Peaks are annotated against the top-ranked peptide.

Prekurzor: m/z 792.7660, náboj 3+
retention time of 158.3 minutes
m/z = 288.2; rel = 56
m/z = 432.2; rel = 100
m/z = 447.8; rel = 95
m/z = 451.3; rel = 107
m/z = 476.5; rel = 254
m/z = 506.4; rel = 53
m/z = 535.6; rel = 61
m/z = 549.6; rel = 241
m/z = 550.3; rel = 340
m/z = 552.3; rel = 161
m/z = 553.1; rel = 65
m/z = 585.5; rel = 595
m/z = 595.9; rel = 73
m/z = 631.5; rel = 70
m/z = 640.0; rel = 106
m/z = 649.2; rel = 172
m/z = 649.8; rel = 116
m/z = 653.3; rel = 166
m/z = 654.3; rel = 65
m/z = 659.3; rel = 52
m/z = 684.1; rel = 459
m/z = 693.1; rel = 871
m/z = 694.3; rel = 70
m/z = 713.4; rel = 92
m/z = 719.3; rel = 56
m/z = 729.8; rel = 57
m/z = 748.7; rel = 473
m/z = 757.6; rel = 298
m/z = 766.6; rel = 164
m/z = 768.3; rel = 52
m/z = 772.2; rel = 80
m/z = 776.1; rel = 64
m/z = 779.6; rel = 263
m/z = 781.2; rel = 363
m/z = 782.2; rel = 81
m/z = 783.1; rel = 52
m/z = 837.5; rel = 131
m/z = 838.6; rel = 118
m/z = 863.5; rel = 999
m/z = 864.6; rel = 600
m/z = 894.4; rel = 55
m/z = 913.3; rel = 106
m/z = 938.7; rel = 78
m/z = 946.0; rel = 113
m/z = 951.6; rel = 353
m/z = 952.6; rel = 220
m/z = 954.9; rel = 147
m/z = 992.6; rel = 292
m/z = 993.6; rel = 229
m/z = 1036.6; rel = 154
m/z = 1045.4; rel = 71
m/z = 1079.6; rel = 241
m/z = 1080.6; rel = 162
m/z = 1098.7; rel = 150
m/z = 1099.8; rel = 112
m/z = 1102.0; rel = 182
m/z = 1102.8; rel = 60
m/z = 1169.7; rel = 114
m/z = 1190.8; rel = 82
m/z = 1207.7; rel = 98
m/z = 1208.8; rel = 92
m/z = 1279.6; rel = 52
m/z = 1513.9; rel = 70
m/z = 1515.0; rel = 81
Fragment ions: y7+ = 863.5, b11++ = 693.1, y7+ isotope = 864.6, b9++ = 585.5, b12-H2O++ = 748.7, b11-H2O++ = 684.1, b7+ = 951.6, b12++ = 757.6, y8+ = 992.6, b7++ = 476.5, y9+ = 1079.6, y8+ isotope = 993.6, b7+ isotope = 952.6, b18++ = 1102.0, y5+ or b3+ = 653.3, y6+ or b4+ = 766.6, y4+ = 552.3, b8+ = 1098.7, b5+ = 837.5, b10++ = 649.8, b9+ = 1169.7, b8+ isotope = 1099.8, y3+ = 451.3, y11++ = 640.0, b15++ = 913.3, y10+ = 1207.7, b6++ = 447.8, y12++ = 713.4, y10+ isotope = 1208.8, b12+ isotope = 1515.0, b17++ = 1045.4, b12+ = 1513.9, y4+ isotope = 553.1, y2+ = 288.2, b6+ = 894.4, b2+ = 506.4
Possible sequences: {"(tmt)-YIFLAGGFAQSEPLTTYLR": 0.99}
Elemental formula: C110[13C]4H171N24[15N]O30
Precursor error: +1.4 ppm
Intensity explained: 72%
Backbone bonds with an ion: 13 of 18
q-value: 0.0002
Source protein: Heat shock 70 kDa protein (PAPYR_5840, A0ABQ8UL59)
Residues: 399-417
Taxon: Paratrimastix pyriformis
Neutral mass: 2375.276 Da

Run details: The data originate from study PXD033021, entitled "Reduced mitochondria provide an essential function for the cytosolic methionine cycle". The sample comes from Paratrimastix pyriformis. Sample details: material: cells; tmt channels: differential centrifugation subcellular fractions (LOPIT). Protease: trypsin. Fragmentation by CID; spectra measured on Orbitrap Fusion. Fragment m/z values are accurate only to about 0.5.